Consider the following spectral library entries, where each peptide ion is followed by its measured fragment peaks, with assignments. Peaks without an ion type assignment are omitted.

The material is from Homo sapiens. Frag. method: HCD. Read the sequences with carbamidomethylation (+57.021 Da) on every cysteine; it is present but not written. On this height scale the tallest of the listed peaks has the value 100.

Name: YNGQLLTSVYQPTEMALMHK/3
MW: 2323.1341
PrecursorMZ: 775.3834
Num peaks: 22
136.076 88 immonium Y
186.087 8 internal-GQ
261.086 7 b2-NH3
266.162 8 y2-H2O
278.113 18 b2
284.171 13 y2
292.128 25 internal-YQ
299.170 8 internal-GQL
335.134 12 b3
415.212 12 y3
446.166 13 b4-NH3
463.193 7 b4
528.295 8 y4
529.259 20 y9^2
576.276 7 b5
599.330 10 y5
643.310 8 internal-PTEMAL
730.371 10 y6
1039.506 11 y9-H2O
1057.515 100 y9
1168.551 14 y10-NH3
1348.640 15 y11
Assignment confidence: 99%

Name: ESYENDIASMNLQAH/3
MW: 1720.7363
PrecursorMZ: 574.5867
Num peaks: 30
101.071 7 immonium Q
102.055 16 a1
104.053 22 immonium M
110.072 23 immonium H
136.076 100 immonium Y
156.077 53 y1
189.087 6 a2
199.071 14 b2-H2O
209.104 11 y2-H2O
227.114 46 y2
230.077 13 internal-ND
265.118 17 internal-YE-CO
293.113 31 internal-YE
338.146 16 y3-NH3
341.108 14 internal-END-H2O
355.173 21 y3
356.192 7 internal-NLQ
359.121 14 internal-END
362.134 24 b3-H2O
468.258 23 y4
491.177 6 b4-H2O
522.181 19 internal-YEND
582.301 46 y5
713.335 12 y6
720.251 27 b6-H2O
721.241 11 b6-NH3
738.253 29 b6
800.369 30 y7
854.382 6 y8-NH3
871.408 24 y8
Assignment confidence: 99%

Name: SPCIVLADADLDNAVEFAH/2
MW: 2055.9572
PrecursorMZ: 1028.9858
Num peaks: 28
110.071 12 immonium H
120.080 12 immonium F
133.043 82 immonium C(cam)
156.077 60 y1
157.097 14 a2
227.114 17 y2
246.127 20 internal-CI-CO
258.091 35 internal-PC
274.124 17 internal-CI
327.112 12 b3-H2O
345.122 100 b3
371.174 37 internal-PCI
373.190 13 internal-CIV
374.183 25 y3
430.212 24 a4
458.207 77 b4
470.243 21 internal-PCIV
485.212 17 y4-H2O
503.225 43 y4
529.279 22 a5
539.263 14 b5-H2O
557.274 47 b5
602.291 16 y5
670.355 13 b6
787.368 15 y7
1316.571 26 y12
1387.606 26 y13
1500.693 19 y14
Assignment confidence: 99%